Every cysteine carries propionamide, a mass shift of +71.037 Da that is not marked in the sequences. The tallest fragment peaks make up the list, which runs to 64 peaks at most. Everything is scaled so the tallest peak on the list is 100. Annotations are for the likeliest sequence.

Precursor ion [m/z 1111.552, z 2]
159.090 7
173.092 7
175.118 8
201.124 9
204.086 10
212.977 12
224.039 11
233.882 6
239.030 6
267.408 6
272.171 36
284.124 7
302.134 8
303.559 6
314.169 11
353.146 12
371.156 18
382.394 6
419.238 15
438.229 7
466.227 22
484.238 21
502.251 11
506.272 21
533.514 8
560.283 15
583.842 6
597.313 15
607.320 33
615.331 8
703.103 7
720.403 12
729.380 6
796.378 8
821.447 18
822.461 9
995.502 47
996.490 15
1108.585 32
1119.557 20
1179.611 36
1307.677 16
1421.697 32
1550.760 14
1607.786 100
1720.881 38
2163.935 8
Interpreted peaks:
173.092: a2
175.118: y1
201.124: internal SL
272.171: y2
284.124: b3-H2O
302.134: b3
371.156: b4-H2O
419.238: y3
484.238: b5-H2O
502.251: b5
506.272: y4
597.313: b6-H2O
607.320: y5
615.331: b6
720.403: y6
821.447: y7
995.502: y8
1108.585: y9
1179.611: y10
1307.677: y11
1421.697: y12
1550.760: y13
1607.786: y14
1720.881: y15
ID: EATSLLGENQALCTITSFPR
Estimated confidence: 90%
Mods: only the fixed ones
Elemental formula: C95H156N26O33S
Share of listed intensity explained: 71%
Source protein: Glutamate--cysteine ligase (GCLC, Q32S38)
Protein positions: 130-149
Protein's organism: Bos taurus
Order not shown by the fragments: E1-T3, S4-L5

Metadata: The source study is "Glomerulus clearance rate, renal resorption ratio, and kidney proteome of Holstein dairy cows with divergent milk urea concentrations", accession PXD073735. Material from Bos taurus was analysed. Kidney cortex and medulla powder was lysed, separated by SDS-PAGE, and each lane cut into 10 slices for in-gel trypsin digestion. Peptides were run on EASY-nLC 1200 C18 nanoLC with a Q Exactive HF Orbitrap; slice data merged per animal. Conditions of this sample: strain: German Holstein; material: kidney cortex and medulla; medium: total mixed ration, 15% crude protein. The protease used was trypsin. Spectrometer: Q Exactive HF.